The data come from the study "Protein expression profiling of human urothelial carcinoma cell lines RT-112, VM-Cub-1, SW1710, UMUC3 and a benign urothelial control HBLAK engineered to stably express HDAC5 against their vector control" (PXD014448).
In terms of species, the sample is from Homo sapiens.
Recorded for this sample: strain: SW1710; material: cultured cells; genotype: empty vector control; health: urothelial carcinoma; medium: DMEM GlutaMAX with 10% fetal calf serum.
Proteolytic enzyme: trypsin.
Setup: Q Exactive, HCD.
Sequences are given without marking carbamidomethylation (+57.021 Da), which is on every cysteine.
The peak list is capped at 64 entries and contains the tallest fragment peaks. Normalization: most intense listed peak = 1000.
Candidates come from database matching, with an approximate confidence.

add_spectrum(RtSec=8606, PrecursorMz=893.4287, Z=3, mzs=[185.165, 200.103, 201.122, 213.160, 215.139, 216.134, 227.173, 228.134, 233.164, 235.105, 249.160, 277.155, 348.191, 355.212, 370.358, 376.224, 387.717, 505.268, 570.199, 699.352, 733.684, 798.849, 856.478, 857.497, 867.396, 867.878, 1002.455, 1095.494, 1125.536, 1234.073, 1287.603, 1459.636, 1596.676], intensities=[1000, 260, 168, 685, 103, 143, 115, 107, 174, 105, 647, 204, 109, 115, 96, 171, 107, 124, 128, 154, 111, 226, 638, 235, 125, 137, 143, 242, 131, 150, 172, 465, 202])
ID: VLYIDIDIHHGDGVEEAFYTTDR
Confidence: 90%
Theoretical neutral mass: 2677.2660 Da
Explained intensity: 57%
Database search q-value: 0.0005
Residues whose order the peaks leave open: V1-L2, D5-I8, G11-D12, G13-E15, E16-R23
Peak assignments:
185.17 → a2
213.16 → b2
249.16 → LY-28 internal
1459.64 → y13
1095.49 → y19(2+)
798.85 → y14(2+)
277.16 → LY internal
1596.68 → y14
1287.60 → y11
376.22 → b3
1002.46 → y8
867.40 → y15(2+)
505.27 → LYID internal